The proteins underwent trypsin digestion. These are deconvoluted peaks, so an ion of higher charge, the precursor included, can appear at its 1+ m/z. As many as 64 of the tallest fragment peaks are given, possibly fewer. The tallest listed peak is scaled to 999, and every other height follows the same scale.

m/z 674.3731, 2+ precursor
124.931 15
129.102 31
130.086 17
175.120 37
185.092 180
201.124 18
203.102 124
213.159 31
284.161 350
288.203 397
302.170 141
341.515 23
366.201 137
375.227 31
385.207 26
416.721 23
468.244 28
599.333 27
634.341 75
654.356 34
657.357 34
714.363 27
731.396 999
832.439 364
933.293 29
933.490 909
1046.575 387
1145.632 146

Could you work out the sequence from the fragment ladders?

From precursor m/z 674.3731 and charge 2+, the neutral mass comes to 1346.732 Da.

y ions: C-terminus first, starting mass water plus a proton (19.018):
y1 175.120: +156.102 = R
y? 634.341: +459.221 = residues not identified by this step
y? 731.396: +97.055 = P
y? 832.439: +101.043 = T
y? 933.490: +101.051 = T
y? 1046.575: +113.085 = L/I
y? 1145.632: +99.057 = V
Step from the last y ion to MH+: 202.11 = maybe T + T

Reading from the N-terminal end, the b series starts at a proton (1.007):
b2 203.102: +202.095 = a mass that would fit A + M, or T + T
b3 302.170: +99.068 = V

Partial sequence: [202.095]VLTTP[459.221]R. L stands for leucine or isoleucine, which have the same mass.

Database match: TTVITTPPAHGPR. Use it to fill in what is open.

202.095 = TT (calculated 202.095)
459.221 = PAHGP (calculated 459.223)
Whole peptide: calculated 1346.731 Da, measured 1346.732.

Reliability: 99%
Peaks accounted for:
- y1, 175.120
- b2-H2O, 185.092
- internal-TV, 201.124
- b2, 203.102
- internal-VI, 213.159
- b3-H2O, 284.161
- b3, 302.170
- y7++, 366.201
- y8++, 416.721
- b6-H2O, 599.333
- y6, 634.341
- y7-NH3, 714.363
- y7, 731.396
- y8, 832.439
- y9, 933.490
- y10, 1046.575
- y11, 1145.632